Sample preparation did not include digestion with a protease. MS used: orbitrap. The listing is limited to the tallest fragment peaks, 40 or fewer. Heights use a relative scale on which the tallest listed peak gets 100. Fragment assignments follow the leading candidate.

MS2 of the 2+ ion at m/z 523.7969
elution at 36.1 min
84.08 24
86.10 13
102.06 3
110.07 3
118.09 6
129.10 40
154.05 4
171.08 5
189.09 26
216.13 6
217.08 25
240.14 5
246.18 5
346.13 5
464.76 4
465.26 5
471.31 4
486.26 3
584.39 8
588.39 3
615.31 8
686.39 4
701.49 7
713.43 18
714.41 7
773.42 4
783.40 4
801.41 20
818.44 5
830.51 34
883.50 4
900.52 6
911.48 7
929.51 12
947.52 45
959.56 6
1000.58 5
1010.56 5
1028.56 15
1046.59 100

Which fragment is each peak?
1046.59 (prec), 830.51 (y7), 189.09 (a2), 217.08 (b2), 84.08 (K-NH3 immonium), 801.41 (b7), 86.10 (L/I immonium), 929.51 (b8), 615.31 (b5), 118.09 (y1), 959.56 (y8), 465.26 (b8++), 346.13 (b3), 246.18 (y2), 783.40 (b7-H2O), 773.42 (a7), 471.31 (RVSK internal), 588.39 (y5), 102.06 (E immonium)

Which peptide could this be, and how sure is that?
SEELRVSKV
ID confidence: secure
Could also be: none

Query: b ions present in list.
b2, b3, b5, b7 and b8.

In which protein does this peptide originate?
EPM2A-interacting protein 1 (EPM2AIP1, Q7L775), residues 395 to 403.